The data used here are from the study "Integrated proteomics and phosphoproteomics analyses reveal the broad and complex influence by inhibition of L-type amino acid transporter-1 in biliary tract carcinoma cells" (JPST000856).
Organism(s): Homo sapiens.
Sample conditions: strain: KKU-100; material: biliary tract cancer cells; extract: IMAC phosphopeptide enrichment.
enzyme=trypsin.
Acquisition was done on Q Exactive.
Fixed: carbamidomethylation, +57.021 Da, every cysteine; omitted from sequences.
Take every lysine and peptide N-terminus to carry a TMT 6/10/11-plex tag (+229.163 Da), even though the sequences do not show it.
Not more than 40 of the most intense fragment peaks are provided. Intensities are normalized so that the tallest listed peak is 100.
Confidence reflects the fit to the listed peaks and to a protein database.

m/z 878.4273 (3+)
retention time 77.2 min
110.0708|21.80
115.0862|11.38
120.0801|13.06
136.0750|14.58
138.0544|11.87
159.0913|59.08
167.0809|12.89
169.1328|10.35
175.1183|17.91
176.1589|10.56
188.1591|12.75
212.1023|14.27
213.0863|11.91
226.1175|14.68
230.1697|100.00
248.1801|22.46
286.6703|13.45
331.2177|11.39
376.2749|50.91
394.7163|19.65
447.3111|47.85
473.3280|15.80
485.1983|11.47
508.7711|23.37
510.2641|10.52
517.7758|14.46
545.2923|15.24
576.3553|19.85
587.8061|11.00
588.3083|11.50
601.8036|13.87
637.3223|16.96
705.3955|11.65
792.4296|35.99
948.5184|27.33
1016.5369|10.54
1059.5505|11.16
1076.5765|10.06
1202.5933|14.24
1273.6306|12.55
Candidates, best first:
1. EGRFS(ph)LDGEAWQGVSEEAK: 99%
Modifications: phosphorylation on S5; Calculated mass: 2632.2576 Da; Error: +0.9 ppm; Matched intensity: 65%; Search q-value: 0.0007; Order not shown by the fragments: E1-R3, F4-W11, G13-V14
Assigned peaks: 376.2749 y1, 447.3111 y2, 576.3553 y3, 705.3955 y4, 792.4296 y5, 948.5184 y7, 1076.5765 y8, 286.6703 b3^2+, 1059.5505 y8-NH3, 394.7163 b5-H3PO4^2+, 1016.5369 b7-H3PO4, 508.7711 b7-H3PO4^2+, 1202.5933 b9-H3PO4, 601.8036 b9-H3PO4^2+, 1273.6306 b10-H3PO4, 637.3223 b10-H3PO4^2+, 331.2177 a1, 120.0801 F immonium, 159.0913 W immonium, 230.1697 whole tag